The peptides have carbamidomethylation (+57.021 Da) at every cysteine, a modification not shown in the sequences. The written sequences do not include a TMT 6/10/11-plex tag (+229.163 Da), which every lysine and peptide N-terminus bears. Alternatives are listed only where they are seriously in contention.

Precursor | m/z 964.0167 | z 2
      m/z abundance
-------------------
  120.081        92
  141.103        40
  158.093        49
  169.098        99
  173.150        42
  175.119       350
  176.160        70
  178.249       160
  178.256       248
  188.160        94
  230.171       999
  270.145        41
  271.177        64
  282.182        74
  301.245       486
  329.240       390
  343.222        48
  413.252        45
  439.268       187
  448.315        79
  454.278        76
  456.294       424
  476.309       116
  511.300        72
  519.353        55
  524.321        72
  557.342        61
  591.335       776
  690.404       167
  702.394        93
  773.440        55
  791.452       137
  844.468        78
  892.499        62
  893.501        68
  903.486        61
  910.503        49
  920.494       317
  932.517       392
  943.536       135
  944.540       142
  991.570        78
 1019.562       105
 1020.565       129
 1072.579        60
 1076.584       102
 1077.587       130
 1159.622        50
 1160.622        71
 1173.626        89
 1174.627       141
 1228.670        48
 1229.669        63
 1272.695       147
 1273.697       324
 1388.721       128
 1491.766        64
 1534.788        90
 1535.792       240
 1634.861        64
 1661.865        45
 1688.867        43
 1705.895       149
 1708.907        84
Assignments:
y1	175.12
y4	456.29
y5	557.34
b1	329.24
b2	476.31
b3	591.34
b4	690.40
b5	791.45
b6	920.49
b7	1019.56
b8	1076.58
y1-NH3	158.09
y2-NH3	271.18
y4-NH3	439.27
y8-CH4SO	844.47
y9-CH4SO	943.54
y10-CH4SO	1072.58
y11-CH4SO	1173.63
y12-CH4SO	1272.70
y14-CH4SO	1534.79
b5-H2O	773.44
b9-CH4SO	1159.62
a1	301.25
a2	448.32
a6	892.50
a7	991.57
internal-PA-CO	141.10
internal-PA	169.10
internal-TPA	270.15
internal-PAL	282.18
immonium F	120.08
whole tag	230.17
a6 13C	893.50
y9-CH4SO 13C	944.54
b7 13C	1020.57
b8 13C	1077.59
b9-CH4SO 13C	1160.62
ID: VFDVTEVGM(ox)FTPALR
Confidence in the match: 99%
Error: +3.4 ppm
Matched intensity: 69%
Bonds covered: 11 of 14
Protein's organism: Desulfitobacterium hafniense
Measured neutral mass: 1926.019 Da

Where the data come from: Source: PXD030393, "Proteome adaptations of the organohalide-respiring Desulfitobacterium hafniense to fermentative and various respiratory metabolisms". Derived from Desulfitobacterium hafniense DCB-2. Digestion protease: trypsin. Note that the data were acquired on Orbitrap Fusion Lumos with HCD fragmentation.